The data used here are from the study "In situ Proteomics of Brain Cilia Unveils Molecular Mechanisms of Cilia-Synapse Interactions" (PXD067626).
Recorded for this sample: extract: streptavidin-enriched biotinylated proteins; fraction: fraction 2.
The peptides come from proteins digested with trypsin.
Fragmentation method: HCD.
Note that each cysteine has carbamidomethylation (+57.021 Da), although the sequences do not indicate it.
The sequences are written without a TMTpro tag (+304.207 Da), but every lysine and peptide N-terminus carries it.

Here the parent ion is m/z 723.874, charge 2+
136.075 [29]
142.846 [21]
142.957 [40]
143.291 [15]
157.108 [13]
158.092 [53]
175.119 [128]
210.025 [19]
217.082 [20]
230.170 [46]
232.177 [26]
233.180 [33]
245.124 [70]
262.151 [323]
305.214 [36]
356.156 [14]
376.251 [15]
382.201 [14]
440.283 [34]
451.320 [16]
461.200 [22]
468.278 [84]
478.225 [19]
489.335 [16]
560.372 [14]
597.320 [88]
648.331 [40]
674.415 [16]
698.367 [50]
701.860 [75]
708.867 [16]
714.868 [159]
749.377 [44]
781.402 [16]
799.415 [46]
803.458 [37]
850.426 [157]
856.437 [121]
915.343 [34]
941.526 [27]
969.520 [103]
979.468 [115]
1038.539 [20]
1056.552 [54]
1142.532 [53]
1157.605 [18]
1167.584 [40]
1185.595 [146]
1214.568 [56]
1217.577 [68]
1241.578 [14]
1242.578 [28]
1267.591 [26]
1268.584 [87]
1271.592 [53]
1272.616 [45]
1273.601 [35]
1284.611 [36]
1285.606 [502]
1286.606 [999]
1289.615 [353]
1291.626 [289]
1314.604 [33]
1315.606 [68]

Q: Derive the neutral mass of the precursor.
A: 1445.733 Da, calculated as (m/z − 1.00728) × 2.

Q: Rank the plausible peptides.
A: YETTGLSESR
Match confidence: confident

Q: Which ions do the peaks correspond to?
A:
175.119  y1 +R
262.151  y2 +S
478.225  y4 +SE
648.331  y6 +GL
749.377  y7 +T
850.426  y8 +T
979.468  y9 +E
468.278  b1 +Y
597.320  b2 +E
698.367  b3 +T
799.415  b4 +T
856.437  b5 +G
969.520  b6 +L
1056.552  b7 +S
1185.595  b8 +E
1272.616  b9 +S
157.108  y1-H2O
158.092  y1-NH3
245.124  y2-NH3
461.200  y4-NH3
781.402  b4-H2O
1038.539  b7-H2O
1167.584  b8-H2O
440.283  a1
941.526  a6
1157.605  a8
714.868  prec-H2O^2+
136.075  imm. Y
305.214  tag ion

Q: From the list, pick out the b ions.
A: b1, b2, b3, b4, b5, b6, b7, b8 and b9.

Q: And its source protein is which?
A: Syntaxin-binding protein 2 (Stxbp2, Q64324), residues 266 to 275.

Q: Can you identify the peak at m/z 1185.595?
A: The ion at m/z 1185.595 is b8, corresponding to the first 8 residues (YETTGLSE), charge 1+.

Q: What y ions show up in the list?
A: y1, y2, y4, y6, y7, y8 and y9.